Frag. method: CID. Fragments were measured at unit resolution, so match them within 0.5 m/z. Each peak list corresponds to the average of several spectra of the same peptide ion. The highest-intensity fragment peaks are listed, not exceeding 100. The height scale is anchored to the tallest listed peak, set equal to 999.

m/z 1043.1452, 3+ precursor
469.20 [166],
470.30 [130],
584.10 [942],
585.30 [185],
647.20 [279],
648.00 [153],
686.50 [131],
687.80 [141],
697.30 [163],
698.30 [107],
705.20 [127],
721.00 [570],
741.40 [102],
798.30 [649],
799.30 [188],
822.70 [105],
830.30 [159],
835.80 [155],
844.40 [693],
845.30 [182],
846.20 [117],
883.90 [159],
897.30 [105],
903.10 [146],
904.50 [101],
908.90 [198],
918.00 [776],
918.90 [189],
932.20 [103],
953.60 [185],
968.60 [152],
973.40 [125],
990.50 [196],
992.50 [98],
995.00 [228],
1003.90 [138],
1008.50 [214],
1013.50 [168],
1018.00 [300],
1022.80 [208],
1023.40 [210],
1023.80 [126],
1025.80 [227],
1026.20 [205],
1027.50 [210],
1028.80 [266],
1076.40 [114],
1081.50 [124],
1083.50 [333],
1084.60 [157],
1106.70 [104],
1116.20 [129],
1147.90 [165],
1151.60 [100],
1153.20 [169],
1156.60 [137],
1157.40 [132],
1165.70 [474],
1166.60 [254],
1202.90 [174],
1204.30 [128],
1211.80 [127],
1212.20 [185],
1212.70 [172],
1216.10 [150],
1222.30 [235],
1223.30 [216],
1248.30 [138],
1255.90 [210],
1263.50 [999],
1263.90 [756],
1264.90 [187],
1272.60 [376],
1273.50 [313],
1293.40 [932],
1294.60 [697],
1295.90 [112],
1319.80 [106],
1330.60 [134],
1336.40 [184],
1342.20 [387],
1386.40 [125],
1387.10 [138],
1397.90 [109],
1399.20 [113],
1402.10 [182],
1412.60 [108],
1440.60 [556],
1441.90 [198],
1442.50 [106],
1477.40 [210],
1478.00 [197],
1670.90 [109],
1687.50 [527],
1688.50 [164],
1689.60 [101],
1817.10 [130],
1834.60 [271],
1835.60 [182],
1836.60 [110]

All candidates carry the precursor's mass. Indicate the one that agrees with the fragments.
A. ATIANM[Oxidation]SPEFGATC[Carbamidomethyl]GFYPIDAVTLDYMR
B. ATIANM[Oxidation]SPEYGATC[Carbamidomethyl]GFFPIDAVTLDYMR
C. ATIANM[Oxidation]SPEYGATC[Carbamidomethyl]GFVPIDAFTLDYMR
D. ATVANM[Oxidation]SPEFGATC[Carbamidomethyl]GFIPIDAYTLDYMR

Answer B: ATIANM[Oxidation]SPEYGATC[Carbamidomethyl]GFFPIDAVTLDYMR. Matched b and y ion counts: 16 for A, 23 for B, 17 for C and 12 for D.

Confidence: 99%
Ions assigned:
m/z 1263.50: b24-H2O++
m/z 584.10: y4
m/z 1293.40: y11
m/z 918.00: b17++
m/z 1294.60: y11 isotope
m/z 844.40: b16++
m/z 798.30: y6
m/z 721.00: y12++
m/z 1440.60: y12
m/z 1687.50: b16
m/z 1165.70: b22++
m/z 1272.60: b24++
m/z 1083.50: y9
m/z 647.20: y11++
m/z 1834.60: b17
m/z 1222.30: b12
m/z 1223.30: b12 isotope
m/z 1255.90: y22++
m/z 1022.80: b19++
m/z 908.90: b17-H2O++
m/z 1478.00: y26++
m/z 799.30: y6 isotope
m/z 1212.20: y21++
m/z 953.60: y16++
m/z 1835.60: b17 isotope
m/z 469.20: y3
m/z 1688.50: b16 isotope
m/z 697.30: y5
m/z 1084.60: y9 isotope
m/z 1216.10: b23++
m/z 903.10: y15++
m/z 1156.60: b22-H2O++
m/z 1204.30: b12-H2O
m/z 705.20: b7
m/z 1076.40: b10-H2O
m/z 822.70: y14++
m/z 897.30: y7